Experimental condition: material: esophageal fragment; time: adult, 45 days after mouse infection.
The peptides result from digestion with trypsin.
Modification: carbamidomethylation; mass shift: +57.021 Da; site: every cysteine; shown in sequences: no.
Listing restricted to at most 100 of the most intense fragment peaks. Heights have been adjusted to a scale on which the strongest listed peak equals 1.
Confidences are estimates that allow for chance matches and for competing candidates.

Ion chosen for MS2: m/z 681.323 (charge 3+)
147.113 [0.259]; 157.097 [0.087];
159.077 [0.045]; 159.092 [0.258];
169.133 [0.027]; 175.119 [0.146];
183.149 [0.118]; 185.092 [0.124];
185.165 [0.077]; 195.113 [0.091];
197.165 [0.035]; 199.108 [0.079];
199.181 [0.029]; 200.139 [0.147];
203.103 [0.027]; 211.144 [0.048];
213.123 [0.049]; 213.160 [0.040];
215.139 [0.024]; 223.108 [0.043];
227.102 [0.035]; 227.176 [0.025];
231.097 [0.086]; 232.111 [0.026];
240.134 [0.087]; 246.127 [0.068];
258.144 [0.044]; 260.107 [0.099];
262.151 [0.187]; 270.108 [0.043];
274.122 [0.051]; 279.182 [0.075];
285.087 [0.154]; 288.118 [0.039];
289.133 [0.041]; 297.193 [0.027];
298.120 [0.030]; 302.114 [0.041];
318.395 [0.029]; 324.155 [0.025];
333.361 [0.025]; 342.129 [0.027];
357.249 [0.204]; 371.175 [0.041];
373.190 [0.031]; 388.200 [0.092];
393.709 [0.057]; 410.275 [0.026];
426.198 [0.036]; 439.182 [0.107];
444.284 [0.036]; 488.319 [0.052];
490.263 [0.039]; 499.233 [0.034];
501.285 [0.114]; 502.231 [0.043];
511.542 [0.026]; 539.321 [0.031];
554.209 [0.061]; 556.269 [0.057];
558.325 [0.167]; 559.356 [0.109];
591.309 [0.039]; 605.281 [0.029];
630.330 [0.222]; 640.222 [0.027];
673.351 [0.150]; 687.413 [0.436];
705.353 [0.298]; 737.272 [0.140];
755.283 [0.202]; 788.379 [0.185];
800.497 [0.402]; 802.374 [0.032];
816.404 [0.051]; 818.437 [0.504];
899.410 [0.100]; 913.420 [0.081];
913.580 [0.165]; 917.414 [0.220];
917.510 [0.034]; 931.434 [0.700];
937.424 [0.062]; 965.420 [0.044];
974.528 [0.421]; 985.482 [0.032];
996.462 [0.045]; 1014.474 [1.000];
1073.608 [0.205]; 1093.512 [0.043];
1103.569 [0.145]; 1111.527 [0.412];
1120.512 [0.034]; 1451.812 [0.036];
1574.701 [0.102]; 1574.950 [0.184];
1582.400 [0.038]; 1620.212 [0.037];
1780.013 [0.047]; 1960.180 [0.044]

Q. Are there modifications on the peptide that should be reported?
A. No, there is none to report.

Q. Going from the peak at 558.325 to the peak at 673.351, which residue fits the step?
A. Measured gap 115.026 versus residue mass 115.027: a match to aspartate (D).

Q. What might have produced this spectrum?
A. KCVLEWDPPEDDGGSPIK (99%)

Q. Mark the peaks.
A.
| m/z | ion |
|---|---|
| 1014.474 | y10 |
| 931.434 | b7 |
| 1111.527 | y11 |
| 147.113 | y1 |
| 159.092 | Imm-W |
| 630.330 | b5 |
| 917.414 | y9 |
| 357.249 | y3 |
| 788.379 | y8 |
| 558.325 | y6 |
| 673.351 | y7 |
| 501.285 | b4 |
| 439.182 | int DPPE |
| 899.410 | y9-H2O |
| 388.200 | b3 |
| 913.420 | b7-H2O |
| 554.209 | int PPEDD |
| 556.269 | y11++ |
| 816.404 | b6 |
| 996.462 | y10-H2O |
| 502.231 | int CVLE |
| 1093.512 | y11-H2O |
| 371.175 | b3-NH3 |
| 289.133 | b2 |
| 444.284 | y4 |
| 373.190 | int CVL |
| 342.129 | int PED |
| 324.155 | int PPE |

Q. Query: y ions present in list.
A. y1, y3, y4, y6, y7, y8, y9, y10 and y11.

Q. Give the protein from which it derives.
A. non-specific serine/threonine protein kinase (A0A5K4ELN3), residues 1075 to 1092 (shared; other genes: 1).